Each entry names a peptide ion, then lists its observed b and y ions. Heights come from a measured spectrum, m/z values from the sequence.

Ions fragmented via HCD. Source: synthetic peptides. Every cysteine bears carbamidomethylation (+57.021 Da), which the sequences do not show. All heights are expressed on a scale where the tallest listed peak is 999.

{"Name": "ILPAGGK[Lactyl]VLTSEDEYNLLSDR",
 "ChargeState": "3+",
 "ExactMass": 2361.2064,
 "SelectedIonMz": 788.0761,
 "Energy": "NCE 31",
 "peaks": [[175.119, 520, "y(1)"], [227.175, 500, "b(2)"], [290.146, 172, "y(2)"], [324.228, 32, "b(3)"], [355.216, 31, "b(7)++"], [377.178, 999, "y(3)"], [395.265, 28, "b(4)"], [404.750, 20, "b(8)++"], [440.730, 10, "y(7)++"], [452.287, 13, "b(5)"], [461.292, 11, "b(9)++"], [490.262, 911, "y(4)"], [509.308, 29, "b(6)"], [555.332, 32, "b(11)++"], [562.765, 2, "y(9)++"], [603.346, 414, "y(5)"], [619.853, 3, "b(12)++"], [627.286, 12, "y(10)++"], [709.424, 146, "b(7)"], [717.389, 675, "y(6)"], [721.326, 8, "y(12)++"], [741.888, 8, "b(14)++"], [777.868, 12, "y(13)++"], [808.493, 320, "b(8)"], [880.441, 542, "b(16)++"], [880.452, 542, "y(7)"], [921.577, 119, "b(9)"], [927.460, 2, "y(15)++"], [936.983, 11, "b(17)++"], [984.481, 14, "y(17)++"], [1009.495, 215, "y(8)"], [1022.624, 43, "b(10)"], [1037.041, 1, "b(19)++"], [1068.526, 105, "y(19)++"], [1124.522, 406, "y(9)"], [1238.699, 4, "b(12)"], [1253.564, 94, "y(10)"], [1340.596, 225, "y(11)"], [1353.726, 12, "b(13)"], [1441.644, 228, "y(12)"], [1482.769, 32, "b(14)"], [1554.728, 67, "y(13)"], [1653.797, 22, "y(14)"], [1853.913, 1, "y(15)"]]}

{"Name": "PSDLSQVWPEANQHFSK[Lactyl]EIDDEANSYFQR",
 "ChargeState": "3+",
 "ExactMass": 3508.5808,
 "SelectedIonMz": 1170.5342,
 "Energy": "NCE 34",
 "peaks": [[175.119, 758, "y(1)"], [185.092, 208, "b(2)"], [300.119, 999, "b(3)"], [413.203, 395, "b(4)"], [450.246, 212, "y(3)"], [500.235, 197, "b(5)"], [613.309, 173, "y(4)"], [628.294, 349, "b(6)"], [727.362, 409, "b(7)"], [885.421, 180, "y(7)"], [1014.464, 240, "y(8)"], [1129.491, 369, "y(9)"], [1186.033, 177, "y(19)++"], [1244.518, 391, "y(10)"], [1299.081, 932, "y(21)++"], [1357.602, 216, "y(11)"], [1392.120, 507, "y(22)++"], [1773.793, 345, "y(14)"]]}

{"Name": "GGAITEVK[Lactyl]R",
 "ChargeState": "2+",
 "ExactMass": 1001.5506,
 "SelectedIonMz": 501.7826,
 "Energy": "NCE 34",
 "peaks": [[115.050, 17, "b(2)"], [175.119, 172, "y(1)"], [186.087, 214, "b(3)"], [299.171, 28, "b(4)"], [302.177, 10, "y(4)++"], [352.701, 16, "y(5)++"], [375.235, 57, "y(2)"], [400.219, 15, "b(5)"], [409.243, 4, "y(6)++"], [474.303, 160, "y(3)"], [603.346, 249, "y(4)"], [628.330, 4, "b(7)"], [704.394, 999, "y(5)"], [817.478, 108, "y(6)"], [888.515, 11, "y(7)"]]}

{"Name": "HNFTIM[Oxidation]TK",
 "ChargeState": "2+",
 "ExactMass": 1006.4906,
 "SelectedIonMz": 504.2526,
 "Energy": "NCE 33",
 "peaks": [[147.113, 751, "y(1)"], [248.160, 501, "y(2)"], [252.109, 999, "b(2)"], [395.196, 270, "y(3)"], [399.178, 152, "b(3)"], [500.225, 287, "b(4)"], [613.309, 393, "b(5)"], [756.396, 448, "y(6)"], [760.345, 143, "b(6)"], [870.439, 503, "y(7)"]]}

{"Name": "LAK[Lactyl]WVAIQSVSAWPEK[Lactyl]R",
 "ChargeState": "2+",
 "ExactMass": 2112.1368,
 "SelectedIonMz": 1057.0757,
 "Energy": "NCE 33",
 "peaks": [[175.119, 442, "y(1)"], [185.128, 93, "b(2)"], [375.235, 532, "y(2)"], [385.245, 992, "b(3)"], [504.278, 42, "y(3)"], [571.324, 217, "b(4)"], [601.330, 999, "y(4)"], [628.356, 104, "b(11)++"], [670.392, 203, "b(5)"], [741.429, 190, "b(6)"], [787.410, 350, "y(5)"], [854.513, 53, "b(7)"], [858.447, 149, "y(6)"], [945.479, 434, "y(7)"], [1044.547, 226, "y(8)"], [1131.579, 468, "y(9)"], [1259.638, 633, "y(10)"], [1372.722, 482, "y(11)"], [1443.759, 724, "y(12)"], [1542.828, 341, "y(13)"], [1728.907, 190, "y(14)"]]}

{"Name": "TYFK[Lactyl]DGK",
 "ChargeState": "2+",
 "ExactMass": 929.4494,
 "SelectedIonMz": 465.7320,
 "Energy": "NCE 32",
 "peaks": [[147.113, 87, "y(1)"], [204.134, 363, "y(2)"], [265.118, 220, "b(2)"], [319.161, 235, "y(3)"], [333.676, 51, "y(5)++"], [412.187, 8, "b(3)"], [415.208, 23, "y(6)++"], [519.277, 256, "y(4)"], [612.303, 12, "b(4)"], [666.346, 999, "y(5)"], [727.330, 3, "b(5)"], [784.351, 7, "b(6)"], [829.409, 100, "y(6)"]]}

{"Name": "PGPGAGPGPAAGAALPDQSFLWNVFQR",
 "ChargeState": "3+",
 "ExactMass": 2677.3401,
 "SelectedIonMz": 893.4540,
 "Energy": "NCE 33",
 "peaks": [[155.081, 37, "b(2)"], [175.119, 198, "y(1)"], [252.134, 12, "b(3)"], [303.178, 128, "y(2)"], [309.156, 35, "b(4)"], [380.193, 259, "b(5)"], [425.222, 10, "y(6)++"], [437.214, 84, "b(6)"], [450.246, 373, "y(3)"], [534.267, 28, "b(7)"], [549.314, 157, "y(4)"], [591.289, 107, "b(8)"], [663.357, 477, "y(5)"], [688.341, 76, "b(9)"], [759.378, 210, "b(10)"], [768.883, 90, "y(12)++"], [825.425, 36, "y(13)++"], [830.416, 184, "b(11)"], [849.437, 874, "y(6)"], [887.437, 464, "b(12)"], [958.474, 360, "b(13)"], [960.492, 27, "y(17)++"], [962.521, 568, "y(7)"], [1029.511, 916, "b(14)"], [1109.589, 389, "y(8)"], [1142.595, 957, "b(15)"], [1196.621, 414, "y(9)"], [1324.680, 240, "y(10)"], [1354.675, 50, "b(17)"], [1439.707, 159, "y(11)"], [1482.734, 12, "b(18)"], [1536.759, 999, "y(12)"], [1569.766, 7, "b(19)"], [1649.844, 36, "y(13)"], [1720.881, 10, "y(14)"], [1829.918, 10, "b(21)"], [1848.939, 6, "y(16)"]]}

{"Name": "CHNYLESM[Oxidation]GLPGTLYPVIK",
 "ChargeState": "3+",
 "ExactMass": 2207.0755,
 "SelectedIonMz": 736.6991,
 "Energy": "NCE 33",
 "peaks": [[147.113, 198, "y(1)"], [260.197, 123, "y(2)"], [456.318, 512, "y(4)"], [494.297, 173, "y(9)++"], [554.713, 39, "b(9)++"], [619.381, 143, "y(5)"], [696.384, 86, "y(13)++"], [833.513, 59, "y(7)"], [890.535, 249, "y(8)"], [987.587, 999, "y(9)"], [1024.530, 45, "y(18)++"]]}